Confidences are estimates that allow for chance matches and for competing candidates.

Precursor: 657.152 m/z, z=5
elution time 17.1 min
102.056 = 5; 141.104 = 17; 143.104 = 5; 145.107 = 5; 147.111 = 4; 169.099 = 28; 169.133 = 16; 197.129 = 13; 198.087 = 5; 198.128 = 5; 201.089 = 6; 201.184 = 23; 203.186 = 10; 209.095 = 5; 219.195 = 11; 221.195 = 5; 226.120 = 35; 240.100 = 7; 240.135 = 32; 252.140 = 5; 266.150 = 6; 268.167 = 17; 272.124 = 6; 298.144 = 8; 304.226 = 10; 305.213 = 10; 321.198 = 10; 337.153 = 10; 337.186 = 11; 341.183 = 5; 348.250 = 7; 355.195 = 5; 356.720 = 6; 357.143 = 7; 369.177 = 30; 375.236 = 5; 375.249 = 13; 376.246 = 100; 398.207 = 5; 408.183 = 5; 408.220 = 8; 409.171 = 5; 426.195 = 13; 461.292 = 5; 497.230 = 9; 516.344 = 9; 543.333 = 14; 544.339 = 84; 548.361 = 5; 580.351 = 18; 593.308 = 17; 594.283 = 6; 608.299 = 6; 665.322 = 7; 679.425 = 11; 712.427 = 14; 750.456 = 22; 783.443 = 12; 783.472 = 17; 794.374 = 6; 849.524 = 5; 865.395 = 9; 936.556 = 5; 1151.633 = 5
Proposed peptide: (+304.21)-APAPAAPAAEPQAEAPVASSEQSVAVK(+304.21)E
Match probability: 90%
Modifications: an iTRAQ 8-plex tag on the N-terminus and an iTRAQ 8-plex tag on K27
Intensity explained: 44%
Bond coverage: 10 of 27
Protein match: Brain acid soluble protein 1 (Basp1, Q05175)
Protein positions: 193-220
Explained peaks:
102.056 = 5 ?; 141.104 = 17 ?; 143.104 = 5 ?; 145.107 = 5 ?; 147.111 = 4 ?; 169.099 = 28 ?; 169.133 = 16 ?; 197.129 = 13 ?; 198.087 = 5 ?; 198.128 = 5 ?; 201.089 = 6 ?; 201.184 = 23 ?; 203.186 = 10 ?; 209.095 = 5 ?; 219.195 = 11 ?; 221.195 = 5 ?; 226.120 = 35 ?; 240.100 = 7 ?; 240.135 = 32 ?; 252.140 = 5 ?; 266.150 = 6 int. PAP; 268.167 = 17 ?; 272.124 = 6 int. AAE; 298.144 = 8 ?; 304.226 = 10 ?; 305.213 = 10 ?; 321.198 = 10 ?; 337.153 = 10 ?; 337.186 = 11 int. PAPA; 341.183 = 5 ?; 348.250 = 7 a1; 355.195 = 5 int. PVAS; 356.720 = 6 ?; 357.143 = 7 ?; 369.177 = 30 ?; 375.236 = 5 ?; 375.249 = 13 ?; 376.246 = 100 b1; 398.207 = 5 ?; 408.183 = 5 ?; 408.220 = 8 int. PAPAA; 409.171 = 5 ?; 426.195 = 13 int. AEPQ; 461.292 = 5 ?; 497.230 = 9 int. PQAEA; 516.344 = 9 a3; 543.333 = 14 ?; 544.339 = 84 b3; 548.361 = 5 ?; 580.351 = 18 y2; 593.308 = 17 ?; 594.283 = 6 int. PAAEPQ; 608.299 = 6 ?; 665.322 = 7 ?; 679.425 = 11 y3; 712.427 = 14 b5; 750.456 = 22 y4; 783.443 = 12 ?; 783.472 = 17 b6; 794.374 = 6 ?; 849.524 = 5 y5; 865.395 = 9 ?; 936.556 = 5 y6; 1151.633 = 5 b10

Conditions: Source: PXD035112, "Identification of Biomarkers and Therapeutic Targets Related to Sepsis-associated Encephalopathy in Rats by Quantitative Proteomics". Derived from Rattus norvegicus. Sample details: strain: Sprague-Dawley; material: whole brain tissue; time: 24 h after surgery; mixed groups: cecal ligation and puncture sepsis and sham surgery. Digestion protease: trypsin. The experiment used TripleTOF 5600 as its mass spectrometer.